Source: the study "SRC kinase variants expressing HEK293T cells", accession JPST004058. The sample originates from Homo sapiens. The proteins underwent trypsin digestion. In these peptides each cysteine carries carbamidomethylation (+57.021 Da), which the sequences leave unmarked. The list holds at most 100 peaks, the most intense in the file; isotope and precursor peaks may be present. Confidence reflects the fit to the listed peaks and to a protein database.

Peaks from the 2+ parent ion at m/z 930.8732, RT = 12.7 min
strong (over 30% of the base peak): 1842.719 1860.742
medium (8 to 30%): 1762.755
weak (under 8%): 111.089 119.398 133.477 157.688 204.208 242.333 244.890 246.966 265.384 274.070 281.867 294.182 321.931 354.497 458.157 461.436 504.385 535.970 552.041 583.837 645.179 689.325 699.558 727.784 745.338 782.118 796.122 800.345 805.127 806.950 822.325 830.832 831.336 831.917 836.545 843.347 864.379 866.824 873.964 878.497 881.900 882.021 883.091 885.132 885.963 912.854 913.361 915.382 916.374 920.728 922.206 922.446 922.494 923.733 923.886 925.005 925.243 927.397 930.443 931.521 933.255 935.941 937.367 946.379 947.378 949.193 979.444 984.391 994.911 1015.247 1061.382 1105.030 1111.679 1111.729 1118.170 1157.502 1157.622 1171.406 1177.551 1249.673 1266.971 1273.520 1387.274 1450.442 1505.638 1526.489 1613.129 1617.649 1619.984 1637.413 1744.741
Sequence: QEEERQDGGQNES(+79.97)FK, tentative
Observed mass: 1859.732 Da
What each peak is:
m/z 1860.74: prec
m/z 881.90: prec-H3PO4++
m/z 915.38: b7
m/z 800.35: b6
m/z 294.18: y2
m/z 1061.38: y9
m/z 947.38: y8 isotope
m/z 946.38: y8
m/z 1505.64: y13-H3PO4
m/z 1157.50: b10